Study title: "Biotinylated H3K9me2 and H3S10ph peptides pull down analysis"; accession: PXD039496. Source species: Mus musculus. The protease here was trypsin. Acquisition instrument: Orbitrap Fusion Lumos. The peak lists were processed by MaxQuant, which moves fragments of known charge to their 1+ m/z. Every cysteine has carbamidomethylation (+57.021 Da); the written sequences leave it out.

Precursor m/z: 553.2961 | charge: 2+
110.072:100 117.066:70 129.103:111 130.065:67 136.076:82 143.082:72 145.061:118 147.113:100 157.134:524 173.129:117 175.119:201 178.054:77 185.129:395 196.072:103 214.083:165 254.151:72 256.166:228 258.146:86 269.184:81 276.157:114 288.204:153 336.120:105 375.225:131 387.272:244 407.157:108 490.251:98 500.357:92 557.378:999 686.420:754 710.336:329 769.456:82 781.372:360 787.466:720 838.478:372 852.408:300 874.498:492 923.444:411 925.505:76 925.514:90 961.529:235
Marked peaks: 175.119: y1+; 288.204: y2+; 387.272: y3+; 500.357: y4+; 557.378: y5+; 686.420: y6+; 787.466: y7+; 874.498: y8+; 961.529: y9+; 145.061: b2+; 769.456: y7-H2O+; 214.083: b3-H2O+; 117.066: a2+
Match: GSSSTEGLVLR - 99%
Mods: none
Theoretical neutral mass: 1104.5775 Da
Share of listed intensity explained: 48%
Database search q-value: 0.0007
Observed mass: 1104.578 Da